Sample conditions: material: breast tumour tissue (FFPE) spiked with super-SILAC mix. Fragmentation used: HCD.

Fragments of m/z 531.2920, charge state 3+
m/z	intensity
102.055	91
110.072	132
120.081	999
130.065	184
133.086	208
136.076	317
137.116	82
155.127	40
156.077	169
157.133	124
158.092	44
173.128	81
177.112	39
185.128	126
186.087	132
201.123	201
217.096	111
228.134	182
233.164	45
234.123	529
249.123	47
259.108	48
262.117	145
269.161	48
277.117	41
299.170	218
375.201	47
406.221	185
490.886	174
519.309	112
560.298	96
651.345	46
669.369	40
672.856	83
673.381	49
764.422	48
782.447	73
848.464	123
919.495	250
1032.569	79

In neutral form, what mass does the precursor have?
Evaluating 3 × (m/z − 1.00728) gives 1590.854 Da.

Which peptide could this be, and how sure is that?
{"NFLNAIATDIIHLH": "near certain, 99%"}

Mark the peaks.
156.077: y1 +H | 269.161: y2 +L | 406.221: y3 +H | 519.309: y4 +I | 848.464: y7 +TDI | 919.495: y8 +A | 1032.569: y9 +I | 262.117: b2 +NF | 375.201: b3 +L | 234.123: a2 | 157.133: internal AI-CO | 158.092: internal NA-CO | 185.128: internal AI | 186.087: internal NA | 228.134: internal LN | 299.170: internal LNA | 110.072: imm. H | 120.081: imm. F

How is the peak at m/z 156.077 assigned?
m/z: 156.077 | Ion: y1 | Description: the last residue (H), charge 1+

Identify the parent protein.
ATP-binding cassette sub-family F member 3 (ABCF3, Q9NUQ8), residues 385 to 398.

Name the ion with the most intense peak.
m/z 120.081 is assigned as imm. F, that is, the immonium ion of phenylalanine.

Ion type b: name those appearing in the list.
b2 and b3.